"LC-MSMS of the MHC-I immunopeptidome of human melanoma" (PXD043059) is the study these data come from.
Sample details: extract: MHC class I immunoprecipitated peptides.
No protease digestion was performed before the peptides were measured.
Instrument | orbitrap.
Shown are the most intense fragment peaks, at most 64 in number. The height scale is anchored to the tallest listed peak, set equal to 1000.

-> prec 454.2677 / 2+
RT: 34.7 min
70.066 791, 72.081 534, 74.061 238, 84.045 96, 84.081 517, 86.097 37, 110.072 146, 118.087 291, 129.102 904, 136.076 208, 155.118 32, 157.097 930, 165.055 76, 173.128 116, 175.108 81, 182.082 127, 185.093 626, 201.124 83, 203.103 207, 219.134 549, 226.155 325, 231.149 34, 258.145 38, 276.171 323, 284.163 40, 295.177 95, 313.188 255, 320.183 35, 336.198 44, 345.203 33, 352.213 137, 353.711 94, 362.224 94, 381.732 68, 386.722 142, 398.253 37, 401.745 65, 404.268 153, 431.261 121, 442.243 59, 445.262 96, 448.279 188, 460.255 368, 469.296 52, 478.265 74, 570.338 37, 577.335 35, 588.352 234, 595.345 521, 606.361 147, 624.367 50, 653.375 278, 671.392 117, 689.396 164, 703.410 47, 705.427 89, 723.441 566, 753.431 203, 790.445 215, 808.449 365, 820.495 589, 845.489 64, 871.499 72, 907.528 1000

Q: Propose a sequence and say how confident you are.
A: SPKFKTTV (near certain)

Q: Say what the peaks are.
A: 118.087: y1; 219.134: y2; 320.183: y3; 448.279: y4; 595.345: y5; 723.441: y6; 362.224: y6^2+; 820.495: y7; 185.093: b2; 313.188: b3; 460.255: b4; 588.352: b5; 689.396: b6; 345.203: b6^2+; 790.445: b7; 201.124: y2-18; 577.335: y5-18; 705.427: y6-18; 353.711: y6-17^2+; 401.745: y7-18^2+; 295.177: b3-18; 442.243: b4-18; 570.338: b5-18; 671.392: b6-18; 336.198: b6-18^2+; 386.722: b7-18^2+; 157.097: a2; 445.262: parent-18^2+; 907.528: parent; 175.108: int TT-28; 203.103: int TT; 226.155: int PK; 276.171: int KF; 404.268: int KFK; 478.265: int FKTT; 703.410: int PKFKTT; 70.066: immonium P; 72.081: immonium V; 74.061: immonium T; 84.081: immonium K-17

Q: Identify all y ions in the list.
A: y1, y2, y3, y4, y5, y6 and y7.

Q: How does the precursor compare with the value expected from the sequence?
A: With a calculated m/z of 454.2660, the error comes to +3.7 ppm.

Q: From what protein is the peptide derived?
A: AP-1 complex subunit mu-1 (AP1M1, Q9BXS5), residues 322 to 329.

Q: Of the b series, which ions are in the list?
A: b2, b3, b4, b5, b6 and b7.